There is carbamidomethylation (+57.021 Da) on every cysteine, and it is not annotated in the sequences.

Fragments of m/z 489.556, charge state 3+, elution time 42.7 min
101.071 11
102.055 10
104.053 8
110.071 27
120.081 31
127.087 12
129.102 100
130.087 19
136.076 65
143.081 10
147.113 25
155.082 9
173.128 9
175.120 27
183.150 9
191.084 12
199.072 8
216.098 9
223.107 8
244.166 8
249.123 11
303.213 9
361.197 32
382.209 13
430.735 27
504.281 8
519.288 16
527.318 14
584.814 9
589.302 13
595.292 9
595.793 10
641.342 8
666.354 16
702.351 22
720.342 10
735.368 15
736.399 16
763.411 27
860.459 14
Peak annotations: imm. F 120.081, y1 175.120, y7++ 430.735, y6 763.411, y5 666.354, y4 519.288, y7 860.459, y6++ 382.209, int(PFSEK) 589.302, imm. E 102.055, y2 303.213, b2-CH4SO 199.072, imm. M 104.053
Likeliest peptide: M(ox)DNTEPPFSEKR (0.99)
Mods: oxidation on M1; Formula: C61H95N17O23S; Share of listed intensity explained: 31%; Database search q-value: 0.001; Neutral mass: 1465.646 Da; Stretches of unproven order: M1-E5, S9-E10

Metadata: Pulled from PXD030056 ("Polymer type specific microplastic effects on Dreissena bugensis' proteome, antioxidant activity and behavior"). Organism(s): Dreissena rostriformis bugensis. The sample: material: digestive gland. The protease here was trypsin. Acquisition was done on Q Exactive HF-X.